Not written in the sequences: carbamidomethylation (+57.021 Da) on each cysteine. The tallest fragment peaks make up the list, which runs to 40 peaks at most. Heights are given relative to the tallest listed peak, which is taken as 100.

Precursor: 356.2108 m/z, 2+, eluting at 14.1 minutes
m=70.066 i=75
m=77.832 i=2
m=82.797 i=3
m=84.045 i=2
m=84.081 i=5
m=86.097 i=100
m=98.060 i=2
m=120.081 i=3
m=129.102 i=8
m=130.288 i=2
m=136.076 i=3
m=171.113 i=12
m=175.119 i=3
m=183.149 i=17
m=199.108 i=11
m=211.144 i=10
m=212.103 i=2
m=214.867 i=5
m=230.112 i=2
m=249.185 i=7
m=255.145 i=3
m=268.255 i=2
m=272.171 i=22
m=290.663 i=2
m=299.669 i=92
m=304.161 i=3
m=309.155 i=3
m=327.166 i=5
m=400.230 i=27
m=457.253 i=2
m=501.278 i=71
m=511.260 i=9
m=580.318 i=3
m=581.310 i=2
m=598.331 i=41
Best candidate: LPAASPR
Posterior probability: 0.75
Runners-up: LPGPTAR (0.15)
Another sequence also explains some of the peaks.
Precursor neutral mass: 710.407 Da
Ion assignments, taking the likeliest candidate:
175.119  y1
272.171  y2
501.278  y5
598.331  y6
299.669  y6(2+)
211.144  b2
255.145  y2-NH3
580.318  y6-H2O
581.310  y6-NH3
290.663  y6-H2O(2+)
183.149  a2
212.103  internal-AAS-H2O
230.112  internal-AAS
327.166  internal-PAAS
70.066  P immonium
86.097  L/I immonium

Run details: Species of origin: Homo sapiens. The sample: material: depleted plasma; treatment: adalimumab; clinical group: axial spondyloarthritis, responder. enzyme=trypsin. The instrument was Q Exactive HF.